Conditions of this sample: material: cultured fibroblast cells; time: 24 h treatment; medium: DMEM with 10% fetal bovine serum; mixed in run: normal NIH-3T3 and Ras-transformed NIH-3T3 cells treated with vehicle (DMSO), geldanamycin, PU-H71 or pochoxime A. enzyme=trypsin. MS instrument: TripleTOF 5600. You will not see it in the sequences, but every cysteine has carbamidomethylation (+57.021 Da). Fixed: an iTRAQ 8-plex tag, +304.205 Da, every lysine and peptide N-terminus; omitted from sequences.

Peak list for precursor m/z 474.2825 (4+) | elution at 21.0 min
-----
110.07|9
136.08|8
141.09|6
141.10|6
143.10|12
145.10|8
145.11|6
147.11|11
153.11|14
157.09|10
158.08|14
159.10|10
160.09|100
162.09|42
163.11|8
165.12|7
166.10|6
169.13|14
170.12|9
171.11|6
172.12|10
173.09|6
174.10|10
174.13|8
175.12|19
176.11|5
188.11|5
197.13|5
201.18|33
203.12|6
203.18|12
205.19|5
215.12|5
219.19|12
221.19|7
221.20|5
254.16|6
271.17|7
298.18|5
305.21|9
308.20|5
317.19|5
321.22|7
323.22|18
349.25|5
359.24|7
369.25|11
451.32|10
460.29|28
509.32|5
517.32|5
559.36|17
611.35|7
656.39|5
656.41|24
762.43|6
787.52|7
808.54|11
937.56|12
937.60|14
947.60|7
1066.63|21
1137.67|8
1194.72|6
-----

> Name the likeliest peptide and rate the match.
KAEEATPVTALR
Estimated probability: 99%

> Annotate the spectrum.
175.12 -> y1, 271.17 -> y2-NH3, 298.18 -> int. TPV, 359.24 -> y3, 369.25 -> b1 2+, 460.29 -> y4, 559.36 -> y5, 611.35 -> b6-NH3 2+, 656.41 -> y6, 808.54 -> b2, 937.60 -> b3, 1066.63 -> b4, 1137.67 -> b5

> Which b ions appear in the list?
b1, b2, b3, b4 and b5.

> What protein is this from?
Band 4.1-like protein 3 (Epb41l3, Q9WV92), residues 513 to 524; number of other genes with the same peptide: 1.